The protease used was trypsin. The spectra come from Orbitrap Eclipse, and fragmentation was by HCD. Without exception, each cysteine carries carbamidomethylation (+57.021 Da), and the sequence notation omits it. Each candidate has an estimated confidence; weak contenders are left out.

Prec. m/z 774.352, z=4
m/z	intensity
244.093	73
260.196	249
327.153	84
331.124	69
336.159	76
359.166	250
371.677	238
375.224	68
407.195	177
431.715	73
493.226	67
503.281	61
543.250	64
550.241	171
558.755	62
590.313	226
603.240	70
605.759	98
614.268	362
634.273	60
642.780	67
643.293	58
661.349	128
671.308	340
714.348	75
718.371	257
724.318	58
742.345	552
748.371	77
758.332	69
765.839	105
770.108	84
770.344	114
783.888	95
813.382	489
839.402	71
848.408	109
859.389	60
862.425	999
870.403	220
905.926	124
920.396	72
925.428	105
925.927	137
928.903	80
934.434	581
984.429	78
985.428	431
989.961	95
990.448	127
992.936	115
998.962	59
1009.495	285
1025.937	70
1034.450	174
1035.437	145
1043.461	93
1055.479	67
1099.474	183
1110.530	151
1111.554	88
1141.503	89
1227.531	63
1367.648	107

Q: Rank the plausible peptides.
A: DSRPSQAAGDNQGDEAKEQTFSGGASQDIK (0.99)

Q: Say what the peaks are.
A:
260.196	y2 +IK
375.224	y3 +D
503.281	y4 +Q
590.313	y5 +S
661.349	y6 +A
718.371	y7 +G
862.425	y9 +SG
431.715	y9 2+
1009.495	y10 +F
1110.530	y11 +T
1367.648	y13 +EQ
748.371	y14 2+ +K
783.888	y15 2+ +A
848.408	y16 2+ +E
905.926	y17 2+ +D
934.434	y18 2+ +G
1055.479	y20 2+ +NQ
1141.503	y22 2+ +GD
359.166	b3 +DSR
543.250	b5 +PS
671.308	b6 +Q
336.159	b6 2+
742.345	b7 +A
371.677	b7 2+
813.382	b8 +A
407.195	b8 2+
870.403	b9 +G
985.428	b10 +D
1099.474	b11 +N
550.241	b11 2+
1227.531	b12 +Q
614.268	b12 2+
642.780	b13 2+ +G
928.903	b18 2+
992.936	b19 2+ +Q
1043.461	b20 2+ +T
839.402	y16-H2O 2+
925.428	y18-H2O 2+
925.927	y18-NH3 2+
327.153	b6-H2O 2+
605.759	b12-NH3 2+
920.396	b18-NH3 2+
1034.450	b20-H2O 2+
714.348	a7
244.093	internal QD
331.124	internal SQD

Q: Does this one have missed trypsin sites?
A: It contains 1, located after K17.